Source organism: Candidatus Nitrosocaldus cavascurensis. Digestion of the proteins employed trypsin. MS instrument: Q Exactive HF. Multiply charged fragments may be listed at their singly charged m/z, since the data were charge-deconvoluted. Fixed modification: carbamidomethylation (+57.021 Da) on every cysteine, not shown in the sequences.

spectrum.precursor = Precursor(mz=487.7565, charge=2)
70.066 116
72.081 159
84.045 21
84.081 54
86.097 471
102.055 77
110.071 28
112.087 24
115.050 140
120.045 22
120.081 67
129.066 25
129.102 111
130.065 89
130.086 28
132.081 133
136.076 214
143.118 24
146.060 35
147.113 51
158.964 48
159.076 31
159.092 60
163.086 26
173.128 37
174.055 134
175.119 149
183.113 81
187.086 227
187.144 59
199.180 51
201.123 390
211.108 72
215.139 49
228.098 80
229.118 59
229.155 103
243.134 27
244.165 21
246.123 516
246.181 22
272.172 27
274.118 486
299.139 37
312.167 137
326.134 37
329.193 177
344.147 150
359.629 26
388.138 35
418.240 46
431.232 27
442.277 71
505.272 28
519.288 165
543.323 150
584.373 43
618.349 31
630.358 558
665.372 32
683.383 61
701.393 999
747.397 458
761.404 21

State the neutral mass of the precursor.
A neutral mass of 973.498 Da follows from (m/z − 1.00728) × 2.

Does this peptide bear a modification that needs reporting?
The answer is no.

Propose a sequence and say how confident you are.
- SWASTLPGR (confident)

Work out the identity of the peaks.
70.066: P immonium, 86.097: L/I immonium, 112.087: R-17 immonium, 159.076: internal AS, 159.092: W immonium, 175.119: y1, 187.144: internal TL-28, 215.139: internal TL, 246.123: a2, 274.118: b2, 312.167: y3-17, 329.193: y3, 442.277: y4, 543.323: y5, 630.358: y6, 683.383: y7-18, 701.393: y7

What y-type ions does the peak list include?
y1, y3, y4, y5, y6 and y7.

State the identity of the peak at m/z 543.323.
m/z 543.323 is identified as y5, representing the last 5 residues (TLPGR), charge 1+.

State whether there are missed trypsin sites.
None were missed.

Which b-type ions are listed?
b2.